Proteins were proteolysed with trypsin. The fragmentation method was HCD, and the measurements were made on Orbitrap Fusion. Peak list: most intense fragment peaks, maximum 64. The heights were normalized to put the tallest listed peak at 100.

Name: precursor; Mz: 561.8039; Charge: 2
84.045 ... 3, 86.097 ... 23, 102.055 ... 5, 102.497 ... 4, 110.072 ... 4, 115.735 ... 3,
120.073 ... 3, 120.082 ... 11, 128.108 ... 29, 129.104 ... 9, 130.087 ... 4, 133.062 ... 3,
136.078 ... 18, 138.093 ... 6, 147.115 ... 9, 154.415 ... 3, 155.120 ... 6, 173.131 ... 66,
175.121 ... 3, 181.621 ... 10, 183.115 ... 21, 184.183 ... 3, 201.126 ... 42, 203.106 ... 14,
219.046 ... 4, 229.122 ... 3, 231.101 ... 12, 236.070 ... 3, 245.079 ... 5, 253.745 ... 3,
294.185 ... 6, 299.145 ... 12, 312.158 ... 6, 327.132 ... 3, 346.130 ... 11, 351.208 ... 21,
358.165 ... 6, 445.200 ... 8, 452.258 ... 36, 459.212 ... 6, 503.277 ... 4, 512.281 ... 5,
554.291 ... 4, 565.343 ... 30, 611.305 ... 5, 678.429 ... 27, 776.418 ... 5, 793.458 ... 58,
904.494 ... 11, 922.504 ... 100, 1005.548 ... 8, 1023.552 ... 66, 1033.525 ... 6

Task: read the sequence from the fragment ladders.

Neutral mass 1121.593 Da (precursor m/z 561.8039, 2+).

The y ladder begins at 19.018 (water plus a proton) and is read from the C-terminus:
y1 147.115: +128.097 = K
y2 294.185: +147.070 = F
y3 351.208: +57.023 = G
y4 452.258: +101.050 = T
y5 565.343: +113.085 = L/I
y6 678.429: +113.086 = L/I
y7 793.458: +115.029 = D
y8 922.504: +129.046 = E
y9 1023.552: +101.048 = T
Subtract the last y ion from the whole peptide (MH+): 99.05 = V

b ladder as read from the N-terminus, with a proton (1.007) as the base:
b2 201.126: +200.119 = a gap that fits L/I + S, or T + V (order open)
b4 445.200: +244.074 = a gap that fits D + E, or M(+15.99) + P (order open)

Calculated mass 1121.597 Da; matched peptide VTEDILTGFK. These steps cannot tell L from I.

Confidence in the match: near certain
Interpreted peaks:
84.045,imm E-H2O
86.097,imm L/I
102.055,imm E
120.082,imm F
129.104,y1-H2O
130.087,y1-NH3
147.115,y1
173.131,a2
183.115,b2-H2O
201.126,b2
203.106,int. TE-CO
229.122,int. DI
231.101,int. TE
245.079,int. ED
294.185,y2
312.158,b3-H2O
346.130,int. TED
351.208,y3
358.165,int. EDI
445.200,b4
452.258,y4
503.277,y9-H2O(2+)
512.281,y9(2+)
565.343,y5
678.429,y6
793.458,y7
904.494,y8-H2O
922.504,y8
1005.548,y9-H2O
1023.552,y9